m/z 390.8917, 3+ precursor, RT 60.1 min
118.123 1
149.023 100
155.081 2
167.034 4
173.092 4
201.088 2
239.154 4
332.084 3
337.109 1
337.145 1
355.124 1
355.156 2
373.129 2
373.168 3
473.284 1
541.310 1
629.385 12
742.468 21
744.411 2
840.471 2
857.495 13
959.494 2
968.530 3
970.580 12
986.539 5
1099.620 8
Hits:
- AEIDLRQGRL (near certain, 99%)
Mods: none; Molecular formula: C49H87N17O16; Theoretical neutral mass: 1169.6517 Da; Mass error: +1.4 ppm; Bond coverage: 6 of 9; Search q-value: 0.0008
Fragment assignments: a2 (173.09), b2 (201.09), y4 (473.28), y9-H2O^2 (541.31), y5 (629.39), y6 (742.47), y7-NH3 (840.47), y7 (857.50), y8 (970.58), y9 (1099.62)

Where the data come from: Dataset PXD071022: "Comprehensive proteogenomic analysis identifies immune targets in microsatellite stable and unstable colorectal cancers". The biological material was derived from Homo sapiens. Experimental condition: material: primary tumor tissue (sigmoid colon); clinical group: colon adenocarcinoma; extract: HLA class I peptides (W6/32 immunoprecipitation). No enzymatic digestion preceded the measurement of these peptides. MS/MS acquired on Orbitrap Ascend.